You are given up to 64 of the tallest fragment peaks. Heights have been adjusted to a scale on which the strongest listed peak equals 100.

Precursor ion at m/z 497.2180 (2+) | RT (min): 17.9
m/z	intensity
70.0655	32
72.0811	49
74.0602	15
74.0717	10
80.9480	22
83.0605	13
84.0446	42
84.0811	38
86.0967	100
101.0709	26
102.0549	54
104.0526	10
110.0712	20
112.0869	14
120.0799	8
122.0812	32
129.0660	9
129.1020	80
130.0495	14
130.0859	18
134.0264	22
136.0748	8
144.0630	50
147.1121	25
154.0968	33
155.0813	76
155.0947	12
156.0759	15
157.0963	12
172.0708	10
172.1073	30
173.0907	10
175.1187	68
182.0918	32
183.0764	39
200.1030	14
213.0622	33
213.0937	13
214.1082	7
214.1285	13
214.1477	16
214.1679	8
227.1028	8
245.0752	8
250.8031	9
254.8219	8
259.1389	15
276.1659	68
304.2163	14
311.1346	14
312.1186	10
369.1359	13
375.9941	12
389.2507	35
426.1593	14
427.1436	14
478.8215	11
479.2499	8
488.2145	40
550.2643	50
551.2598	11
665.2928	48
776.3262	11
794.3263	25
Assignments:
175.12 y1
276.17 y2
389.25 y3
550.26 y4
665.29 y5
794.33 y6
200.10 b2
259.14 y2-NH3
776.33 y6-H2O
182.09 b2-H2O
183.08 b2-NH3
311.13 b3-H2O
312.12 b3-NH3
426.16 b4-H2O
427.14 b4-NH3
101.07 a1
172.11 a2
488.21 precursor-H2O(2+)
245.08 int(ED)
74.06 immonium T
84.04 immonium E-H2O
86.10 immonium L/I
102.05 immonium E
112.09 immonium R-NH3
Sequence: QAEDC[Carboxymethyl]ITR - very high
Modified residues: carboxymethylation on C5; Formula: C38H64N12O17S; Theoretical neutral mass: 992.4233 Da; Error: -1.9 ppm; Matched intensity: 49%; Backbone bonds with an ion: 6 of 7; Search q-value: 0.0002; Species: Callithrix jacchus

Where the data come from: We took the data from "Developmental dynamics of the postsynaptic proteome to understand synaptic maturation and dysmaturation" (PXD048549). The study's record names Callithrix jacchus and Mus musculus. Conditions of this sample: health: normal; time: adult; extract: postsynaptic density fraction. Protease for the digest: trypsin. Spectra were acquired by HCD fragmentation; the instrument was Q Exactive HF-X.